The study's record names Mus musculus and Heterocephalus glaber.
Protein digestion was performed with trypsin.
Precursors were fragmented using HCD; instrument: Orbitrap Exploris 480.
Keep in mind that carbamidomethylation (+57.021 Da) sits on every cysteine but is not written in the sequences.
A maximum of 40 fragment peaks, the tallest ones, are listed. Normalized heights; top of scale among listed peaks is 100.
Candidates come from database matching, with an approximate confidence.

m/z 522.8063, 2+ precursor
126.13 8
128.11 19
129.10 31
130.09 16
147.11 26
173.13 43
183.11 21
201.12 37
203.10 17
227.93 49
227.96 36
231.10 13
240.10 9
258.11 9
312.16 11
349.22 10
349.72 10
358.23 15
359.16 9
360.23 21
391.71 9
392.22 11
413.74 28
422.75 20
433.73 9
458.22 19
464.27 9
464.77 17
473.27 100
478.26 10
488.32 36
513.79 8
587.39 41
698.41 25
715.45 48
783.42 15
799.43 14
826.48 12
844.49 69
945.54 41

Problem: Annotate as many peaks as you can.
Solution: 147.11 is y1, 360.23 is y3, 488.32 is y4, 587.39 is y5, 715.45 is y6, 358.23 is y6^2+, 844.49 is y7, 422.75 is y7^2+, 945.54 is y8, 473.27 is y8^2+, 201.12 is b2, 458.22 is b4, 799.43 is b7, 129.10 is y1-H2O, 130.09 is y1-NH3, 698.41 is y6-NH3, 349.72 is y6-NH3^2+, 826.48 is y7-H2O, 413.74 is y7-H2O^2+, 464.27 is y8-H2O^2+, 464.77 is y8-NH3^2+, 183.11 is b2-H2O, 312.16 is b3-H2O, 391.71 is b7-NH3^2+, 173.13 is a2, 513.79 is parent-H2O^2+, 203.10 is int TE-CO, 231.10 is int TE, 240.10 is int EQ-H2O, 258.11 is int EQ, 359.16 is int TEQ

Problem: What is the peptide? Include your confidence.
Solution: VTEQVKNVK (0.99)

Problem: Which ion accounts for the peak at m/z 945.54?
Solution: The peak at m/z 945.54 belongs to y8, i.e. the last 8 residues (TEQVKNVK), charge 1+.

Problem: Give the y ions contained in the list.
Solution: y1, y3, y4, y5, y6, y7 and y8.

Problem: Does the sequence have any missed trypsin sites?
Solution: 1, C-terminal to K6.